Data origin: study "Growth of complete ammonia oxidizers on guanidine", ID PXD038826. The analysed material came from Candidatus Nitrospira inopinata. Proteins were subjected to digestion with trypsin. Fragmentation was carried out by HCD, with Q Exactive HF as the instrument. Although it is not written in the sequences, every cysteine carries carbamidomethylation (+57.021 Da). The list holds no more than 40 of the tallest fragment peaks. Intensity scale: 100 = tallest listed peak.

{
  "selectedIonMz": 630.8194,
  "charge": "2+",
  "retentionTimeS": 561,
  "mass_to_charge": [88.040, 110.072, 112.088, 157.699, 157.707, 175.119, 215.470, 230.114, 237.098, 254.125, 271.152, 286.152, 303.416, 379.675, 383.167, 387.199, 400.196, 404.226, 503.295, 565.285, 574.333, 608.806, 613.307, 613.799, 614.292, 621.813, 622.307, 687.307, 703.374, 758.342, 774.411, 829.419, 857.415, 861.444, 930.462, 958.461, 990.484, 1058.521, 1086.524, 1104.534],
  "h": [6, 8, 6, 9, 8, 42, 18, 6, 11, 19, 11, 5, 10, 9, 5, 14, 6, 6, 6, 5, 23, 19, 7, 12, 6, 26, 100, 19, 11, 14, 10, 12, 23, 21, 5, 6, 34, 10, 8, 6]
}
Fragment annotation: 175.12 (y1); 404.23 (y3); 503.30 (y4); 574.33 (y5); 703.37 (y6); 774.41 (y7); 861.44 (y8); 990.48 (y9); 271.15 (b2); 400.20 (b3); 687.31 (b6); 758.34 (b7); 379.68 (b7^2+); 857.42 (b8); 958.46 (b9); 1086.52 (b10); 286.15 (y2-17); 387.20 (y3-17); 565.29 (y10-17^2+); 254.13 (b2-17); 383.17 (b3-17); 829.42 (a8); 930.46 (a9); 1058.52 (a10); 621.81 (prec-18^2+); 622.31 (prec-17^2+); 230.11 (internal TQ); 112.09 (R-17 immonium)
Top candidate: NRESAEAVTQR
Confidence in the match: very strong
Also possible: none
Elemental formula: C49H85N19O20
Precursor error: +1.9 ppm
Share of listed intensity explained: 79%
Source protein: 3-oxoacyl-[acyl-carrier-protein] reductase FabG (fabG, A0A0S4KPC0)
Protein positions: 37-47
Precursor neutral mass: 1259.624 Da
Stretches of unproven order: N1-R2